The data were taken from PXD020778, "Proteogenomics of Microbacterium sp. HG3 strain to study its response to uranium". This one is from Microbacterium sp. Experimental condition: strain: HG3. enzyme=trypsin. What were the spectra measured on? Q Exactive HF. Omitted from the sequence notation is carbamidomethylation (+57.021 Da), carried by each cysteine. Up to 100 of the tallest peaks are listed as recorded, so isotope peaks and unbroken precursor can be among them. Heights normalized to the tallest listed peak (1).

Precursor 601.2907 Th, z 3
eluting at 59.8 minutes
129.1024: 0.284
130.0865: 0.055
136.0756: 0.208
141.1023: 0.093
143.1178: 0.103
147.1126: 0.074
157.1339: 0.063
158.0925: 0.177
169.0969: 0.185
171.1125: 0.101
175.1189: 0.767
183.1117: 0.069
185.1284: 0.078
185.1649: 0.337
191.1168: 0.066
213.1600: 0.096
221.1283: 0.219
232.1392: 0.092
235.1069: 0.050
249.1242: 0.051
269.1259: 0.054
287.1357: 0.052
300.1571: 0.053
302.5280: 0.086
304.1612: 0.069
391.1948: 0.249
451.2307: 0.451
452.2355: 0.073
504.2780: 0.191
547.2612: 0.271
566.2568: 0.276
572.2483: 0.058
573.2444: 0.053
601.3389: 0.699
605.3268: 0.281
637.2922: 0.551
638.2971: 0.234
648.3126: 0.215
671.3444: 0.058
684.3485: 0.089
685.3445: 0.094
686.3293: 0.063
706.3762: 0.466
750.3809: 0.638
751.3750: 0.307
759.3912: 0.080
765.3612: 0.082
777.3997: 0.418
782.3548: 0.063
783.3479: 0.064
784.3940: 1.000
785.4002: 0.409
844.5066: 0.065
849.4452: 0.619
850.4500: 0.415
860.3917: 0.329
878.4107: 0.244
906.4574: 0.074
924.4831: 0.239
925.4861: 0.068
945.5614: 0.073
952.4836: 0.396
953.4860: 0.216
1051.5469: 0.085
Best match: RAGFDTETFATTLSER
Reliability: 90%
Mods: none
Chemical formula: C77H120N22O28
Calculated monoisotopic mass: 1800.8642 Da
Bonds covered: 10 of 15
Precursor neutral mass: 1800.850 Da
Stretches of unproven order: R1-D5, E7-T8
Ion assignments: y1-NH3 158.0925, y1 175.1189, y2-NH3 287.1357, y2 304.1612, y3 391.1948, y4 504.2780, b5 547.2612, y5 605.3268, b6 648.3126, y6 706.3762, y7-H2O 759.3912, y7 777.3997, b8-H2O 860.3917, b8 878.4107, y8-H2O 906.4574, y8 924.4831, y8 M+1 925.4861